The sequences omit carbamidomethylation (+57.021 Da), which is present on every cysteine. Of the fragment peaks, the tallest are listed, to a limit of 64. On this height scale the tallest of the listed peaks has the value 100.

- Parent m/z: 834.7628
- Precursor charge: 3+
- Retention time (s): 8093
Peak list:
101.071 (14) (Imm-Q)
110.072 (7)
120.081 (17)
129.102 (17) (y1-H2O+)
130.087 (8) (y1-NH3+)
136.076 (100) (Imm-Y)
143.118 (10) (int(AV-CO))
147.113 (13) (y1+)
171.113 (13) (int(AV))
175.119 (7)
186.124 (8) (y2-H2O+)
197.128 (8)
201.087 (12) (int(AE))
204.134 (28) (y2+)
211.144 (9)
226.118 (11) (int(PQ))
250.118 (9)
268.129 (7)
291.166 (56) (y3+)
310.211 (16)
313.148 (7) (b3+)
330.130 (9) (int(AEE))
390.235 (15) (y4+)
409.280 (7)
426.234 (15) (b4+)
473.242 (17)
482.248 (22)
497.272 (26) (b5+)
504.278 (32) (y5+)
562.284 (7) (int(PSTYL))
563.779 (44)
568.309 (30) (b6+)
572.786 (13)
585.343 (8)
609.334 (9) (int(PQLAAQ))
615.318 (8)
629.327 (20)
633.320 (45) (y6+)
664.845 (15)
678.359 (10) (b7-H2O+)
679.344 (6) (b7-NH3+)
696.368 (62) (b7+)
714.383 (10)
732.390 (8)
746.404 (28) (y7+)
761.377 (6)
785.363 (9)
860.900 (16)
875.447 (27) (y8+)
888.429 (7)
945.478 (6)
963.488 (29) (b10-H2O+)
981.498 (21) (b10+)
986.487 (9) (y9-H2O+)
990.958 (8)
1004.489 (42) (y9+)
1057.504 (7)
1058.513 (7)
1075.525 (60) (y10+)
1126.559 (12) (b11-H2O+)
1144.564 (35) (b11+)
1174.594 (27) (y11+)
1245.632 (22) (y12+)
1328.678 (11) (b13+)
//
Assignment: SPQLAAQPSTYLAVAEELENVSGK (prob. 0.98)
Mods: none
Molecular formula: C109H176N28O39
Precursor error: +0.6 ppm
Explained intensity: 74%
Protein: Retinol dehydrogenase 13 (Rdh13, Q8CEE7)
Protein positions: 263-286
Observed mass: 2501.267 Da
Residues whose order the peaks leave open: S1-Q3, P8-T10

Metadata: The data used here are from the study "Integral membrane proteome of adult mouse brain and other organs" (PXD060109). The sample originates from Mus musculus. Sample details: genotype: wild type; material: kidney; extract: integral membrane fraction (carbonate-extracted); time: adult. The proteins were cleaved with trypsin.